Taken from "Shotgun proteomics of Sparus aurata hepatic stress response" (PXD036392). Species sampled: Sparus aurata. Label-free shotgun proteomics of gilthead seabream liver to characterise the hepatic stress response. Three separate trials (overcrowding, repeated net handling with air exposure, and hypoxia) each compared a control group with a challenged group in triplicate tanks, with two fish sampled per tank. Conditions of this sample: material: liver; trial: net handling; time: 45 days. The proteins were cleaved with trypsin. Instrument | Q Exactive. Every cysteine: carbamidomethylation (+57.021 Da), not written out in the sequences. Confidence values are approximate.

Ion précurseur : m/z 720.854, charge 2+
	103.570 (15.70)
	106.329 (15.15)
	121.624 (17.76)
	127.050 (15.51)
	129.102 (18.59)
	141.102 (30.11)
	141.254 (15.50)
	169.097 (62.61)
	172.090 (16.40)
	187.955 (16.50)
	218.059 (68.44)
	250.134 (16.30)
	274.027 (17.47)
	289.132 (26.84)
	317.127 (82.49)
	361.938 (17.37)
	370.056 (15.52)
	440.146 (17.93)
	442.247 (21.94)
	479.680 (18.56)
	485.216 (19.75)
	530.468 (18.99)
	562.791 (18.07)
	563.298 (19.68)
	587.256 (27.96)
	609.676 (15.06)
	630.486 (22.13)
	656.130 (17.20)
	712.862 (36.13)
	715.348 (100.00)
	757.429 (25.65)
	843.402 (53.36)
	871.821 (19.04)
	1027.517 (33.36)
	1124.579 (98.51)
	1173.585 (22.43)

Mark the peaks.
| m/z | ion |
|---|---|
| 715.348 | y6 |
| 843.402 | y7 |
| 1027.517 | y9 |
| 1124.579 | y10 |
| 562.791 | y10^2 |
| 218.059 | b2 |
| 317.127 | b3 |
| 485.216 | b5 |
| 289.132 | a3 |
| 141.102 | internal PA-CO |
| 169.097 | internal PA |

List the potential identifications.
CGVPAIQPNTNNR [99%]

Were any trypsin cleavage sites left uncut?
Zero.